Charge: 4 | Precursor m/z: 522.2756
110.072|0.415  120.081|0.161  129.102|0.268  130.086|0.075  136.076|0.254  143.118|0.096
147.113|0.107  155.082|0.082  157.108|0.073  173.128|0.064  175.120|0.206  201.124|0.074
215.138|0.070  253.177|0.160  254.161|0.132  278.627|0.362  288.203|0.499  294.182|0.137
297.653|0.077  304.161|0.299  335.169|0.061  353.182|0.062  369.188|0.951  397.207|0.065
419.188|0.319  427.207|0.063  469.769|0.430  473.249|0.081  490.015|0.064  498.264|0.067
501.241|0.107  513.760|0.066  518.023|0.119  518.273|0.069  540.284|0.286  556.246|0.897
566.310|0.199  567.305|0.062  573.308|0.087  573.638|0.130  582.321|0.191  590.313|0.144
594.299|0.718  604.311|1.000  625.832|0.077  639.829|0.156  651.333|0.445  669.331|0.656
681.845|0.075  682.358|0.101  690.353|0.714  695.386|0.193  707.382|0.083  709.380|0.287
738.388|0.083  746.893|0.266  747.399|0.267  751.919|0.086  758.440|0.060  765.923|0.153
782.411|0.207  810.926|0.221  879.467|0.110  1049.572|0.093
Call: RPDPGALTDRQPLLHDRE, probability 99%
Modifications: none
Chemical formula: C88H144N30O29
Explained intensity: 69%
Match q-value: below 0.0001
Source protein: Lysosomal membrane ascorbate-dependent ferrireductase CYB561A3 (Cyb561a3, Q6P1H1)
Species: Mus musculus
What each peak is: 110.072 H immonium, 155.082 internal-PG, 215.138 internal-LT, 254.161 b2, 278.627 y4++, 297.653 b6++, 304.161 y2, 335.169 y5++, 369.188 b3, 419.188 y3, 498.264 y12+++, 501.241 internal-TDRQ, 518.023 parent-NH3++++, 518.273 parent-NH3++++ isotope, 540.284 b10++, 556.246 y4, 573.308 y15+++, 573.638 y15+++ isotope, 582.321 y9++, 594.299 b6, 604.311 b11++, 639.829 y10++, 669.331 y5, 681.845 y11-NH3++, 690.353 y11++, 707.382 b7, 709.380 b13++, 738.388 y12-NH3++, 746.893 y12++, 747.399 y12++ isotope, 765.923 b14++, 782.411 y6, 810.926 y14++, 879.467 y7

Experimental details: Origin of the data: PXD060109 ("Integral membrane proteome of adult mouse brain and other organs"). Organism: Mus musculus. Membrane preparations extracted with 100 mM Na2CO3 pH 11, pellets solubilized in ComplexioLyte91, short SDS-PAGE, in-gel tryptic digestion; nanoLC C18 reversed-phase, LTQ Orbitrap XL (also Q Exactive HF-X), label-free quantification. Conditions of this sample: genotype: wild type; material: lung; extract: integral membrane fraction (carbonate-extracted); time: adult. Cleavage enzyme: trypsin.